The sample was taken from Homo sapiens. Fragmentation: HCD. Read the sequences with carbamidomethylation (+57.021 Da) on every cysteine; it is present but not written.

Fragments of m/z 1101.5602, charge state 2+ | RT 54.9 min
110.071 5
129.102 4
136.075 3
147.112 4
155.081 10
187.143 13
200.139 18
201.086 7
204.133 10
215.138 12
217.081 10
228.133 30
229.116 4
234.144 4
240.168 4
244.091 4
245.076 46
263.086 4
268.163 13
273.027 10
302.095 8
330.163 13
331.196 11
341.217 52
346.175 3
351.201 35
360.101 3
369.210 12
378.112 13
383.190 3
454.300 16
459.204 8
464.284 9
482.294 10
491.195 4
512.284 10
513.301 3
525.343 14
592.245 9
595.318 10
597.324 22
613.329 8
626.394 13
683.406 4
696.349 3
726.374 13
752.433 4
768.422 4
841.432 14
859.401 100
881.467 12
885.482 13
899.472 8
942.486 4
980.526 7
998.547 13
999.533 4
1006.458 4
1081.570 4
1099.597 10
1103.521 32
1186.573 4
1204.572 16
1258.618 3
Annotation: 263.086 = y(2), 378.112 = y(3), 491.195 = y(4), 592.245 = y(5), 859.401 = y(8), 1006.458 = y(9), 1103.521 = y(10), 1204.572 = y(11), 228.133 = b(2), 341.217 = b(3), 454.300 = b(4), 525.343 = b(5), 683.406 = b(7), 899.472 = b(9), 998.547 = b(10), 1099.597 = b(11), 245.076 = y(2)-H2O, 360.101 = y(3)-H2O, 752.433 = b(8)-H2O, 881.467 = b(9)-H2O, 200.139 = a(2), 155.081 = internal PG, 187.143 = internal IT-CO, 215.138 = internal IT, 217.081 = internal SE, 229.116 = internal EV, 268.163 = internal PGI, 330.163 = internal EVT, 346.175 = internal TPF, 369.210 = internal PGIT, 459.204 = internal TIDE, 482.294 = internal PGITI, 512.284 = internal PFPGI, 597.324 = internal PGITID, 613.329 = internal PFPGIT
Best hit: NILIATGSEVTPFPGITIDED
Certainty: 99%
Theoretical neutral mass: 2201.1103 Da
Error: -2.0 ppm
Protein match: Dihydrolipoyl dehydrogenase, mitochondrial (DLD, P09622)
Position in protein: 178-198
Measured neutral mass: 2201.106 Da